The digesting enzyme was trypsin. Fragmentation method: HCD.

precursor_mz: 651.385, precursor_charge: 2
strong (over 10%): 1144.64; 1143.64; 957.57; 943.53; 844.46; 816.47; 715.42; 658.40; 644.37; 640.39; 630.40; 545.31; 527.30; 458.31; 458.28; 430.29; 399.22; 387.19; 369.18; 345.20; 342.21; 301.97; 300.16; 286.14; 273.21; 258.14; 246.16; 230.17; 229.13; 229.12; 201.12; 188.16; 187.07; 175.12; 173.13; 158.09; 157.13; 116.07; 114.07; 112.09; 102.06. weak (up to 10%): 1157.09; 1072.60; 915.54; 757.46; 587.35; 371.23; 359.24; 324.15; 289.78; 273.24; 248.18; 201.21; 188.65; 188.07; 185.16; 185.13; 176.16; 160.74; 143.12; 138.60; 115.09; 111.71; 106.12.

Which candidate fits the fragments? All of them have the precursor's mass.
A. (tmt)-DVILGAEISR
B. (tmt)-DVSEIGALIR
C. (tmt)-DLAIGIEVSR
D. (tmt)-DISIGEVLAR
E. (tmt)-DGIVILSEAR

(tmt)-DISIGEVLAR, choice D. b and y ions that find a matching peak: 3 for A, 3 for B, 4 for C, 15 for D and 4 for E.

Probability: 99%
Assignments:
102.06,imm(E)
112.09,imm(R-NH3)
157.13,internal LA-CO
158.09,y1-NH3
173.13,internal IS-CO
175.12,y1
185.13,internal LA
187.07,internal GE
201.12,internal IS
229.12,internal EV
229.13,y2-NH3
230.17,tag ion
246.16,y2
258.14,internal SIG
286.14,internal GEV
300.16,internal IGE
342.21,y3-NH3
345.20,b1
359.24,y3
371.23,internal ISIG
387.19,internal SIGE
399.22,internal IGEV
430.29,a2
458.28,b2
458.31,y4
527.30,b3-H2O
545.31,b3
587.35,y5
630.40,a4
640.39,b4-H2O
644.37,y6
658.40,b4
715.42,b5
757.46,y7
816.47,a6
844.46,b6
915.54,a7
943.53,b7
957.57,y9